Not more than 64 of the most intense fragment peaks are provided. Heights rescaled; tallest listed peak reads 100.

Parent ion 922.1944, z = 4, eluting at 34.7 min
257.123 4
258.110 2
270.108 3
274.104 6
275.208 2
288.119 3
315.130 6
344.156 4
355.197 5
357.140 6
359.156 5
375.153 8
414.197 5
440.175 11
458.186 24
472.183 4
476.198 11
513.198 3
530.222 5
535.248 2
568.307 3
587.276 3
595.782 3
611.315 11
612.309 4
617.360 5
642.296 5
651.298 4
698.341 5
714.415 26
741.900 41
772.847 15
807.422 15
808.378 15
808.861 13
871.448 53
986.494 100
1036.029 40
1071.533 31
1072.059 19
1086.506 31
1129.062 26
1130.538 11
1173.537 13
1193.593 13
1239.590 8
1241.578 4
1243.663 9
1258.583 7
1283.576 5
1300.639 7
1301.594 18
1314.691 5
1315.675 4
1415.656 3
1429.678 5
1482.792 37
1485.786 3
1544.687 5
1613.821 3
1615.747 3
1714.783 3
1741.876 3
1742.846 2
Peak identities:
y2 +KK: 275.208
y6: 617.360
y7 +P: 714.415
y12: 1243.663
y13 +A: 1314.691
y15 +PA: 1482.792
y15++: 741.900
y16 +M: 1613.821
y16++: 807.422
y18 +GA: 1741.876
y18++: 871.448
y20++ +TE: 986.494
y21++ +V: 1036.029
y22++ +A: 1071.533
y23++ +D: 1129.062
y26++ +SQQ: 1300.639
b3 +SEG: 274.104
b4 +T: 375.153
b5 +T: 476.198
b11: 1086.506
b12 +S: 1173.537
b12++: 587.276
b13 +Q: 1301.594
b13++: 651.298
b15 +QD: 1544.687
b15++: 772.847
b17 +AV: 1714.783
b4-H2O: 357.140
b5-H2O: 458.186
b11-NH3++: 535.248
b13-H2O: 1283.576
b13-H2O++: 642.296
internal-QQ: 257.123
internal-EGA: 258.110
internal-EGT-H2O: 270.108
internal-EGT: 288.119
internal-QDA: 315.130
internal-SQQ: 344.156
internal-PEK: 355.197
internal-TEGA: 359.156
internal-QDAV: 414.197
internal-PPSTGK: 568.307
internal-PEKNAA: 611.315
Proposed peptides:
1) SEGTTPEKNAASQQDAVTEGAMPAATGKDQPPSTGKK - 99%
Mods: none; Chemical formula: C151H249N45O60S; Monoisotopic mass: 3684.7537 Da; Mass error: -1.4 ppm; Explained intensity: 81%; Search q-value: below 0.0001; Protein's organism: Mus musculus; Precursor neutral mass: 3684.748 Da; Order taken from the database: S1-G3, P6-A11, T18-E19, G20-A21, P23-A24, T26-Q30, P32-G35

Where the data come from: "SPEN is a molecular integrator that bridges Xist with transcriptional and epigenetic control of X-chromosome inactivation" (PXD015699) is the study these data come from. The sample was taken from Mus musculus. Experimental condition: material: nuclear extract; extract: GFP-trap immunoprecipitate. The proteins underwent trypsin digestion. Recorded with HCD fragmentation (instrument: Q Exactive HF-X).